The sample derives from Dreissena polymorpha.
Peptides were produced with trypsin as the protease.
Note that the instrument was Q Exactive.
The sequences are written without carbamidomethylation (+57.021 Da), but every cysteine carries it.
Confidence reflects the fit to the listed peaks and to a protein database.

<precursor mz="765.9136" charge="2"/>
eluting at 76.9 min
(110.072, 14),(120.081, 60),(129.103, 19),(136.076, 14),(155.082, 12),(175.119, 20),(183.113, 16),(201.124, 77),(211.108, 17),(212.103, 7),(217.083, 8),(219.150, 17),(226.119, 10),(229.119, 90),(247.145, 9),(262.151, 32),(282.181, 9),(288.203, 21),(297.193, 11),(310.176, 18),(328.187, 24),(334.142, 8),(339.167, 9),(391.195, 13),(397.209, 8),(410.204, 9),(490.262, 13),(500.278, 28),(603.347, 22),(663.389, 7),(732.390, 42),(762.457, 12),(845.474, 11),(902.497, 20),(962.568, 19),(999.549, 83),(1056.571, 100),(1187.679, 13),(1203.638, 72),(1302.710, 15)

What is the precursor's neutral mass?
M = (m/z − 1.00728) × 2 = 1529.813 Da.

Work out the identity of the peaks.
y1+ +R	175.119
y2+ +S	262.151
y3+ +E	391.195
y4+ +V	490.262
y5+ +L	603.347
y6+ +E	732.390
y7+ +I	845.474
y8+ +G	902.497
y9+ +P	999.549
y9++	500.278
y10+ +G	1056.571
y11+ +F	1203.638
y12+ +V	1302.710
b2+ +EV	229.119
b3+ +V	328.187
b2-H2O+	211.108
b3-H2O+	310.176
a2+	201.124
int(GP)	155.082
int(GPG)	212.103
int(ES)	217.083
int(VF-CO)	219.150
int(VF)	247.145
int(PGIE)	397.209
imm. F	120.081

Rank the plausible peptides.
  EVVFGPGIELVESR	99%

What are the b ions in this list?
b2 and b3.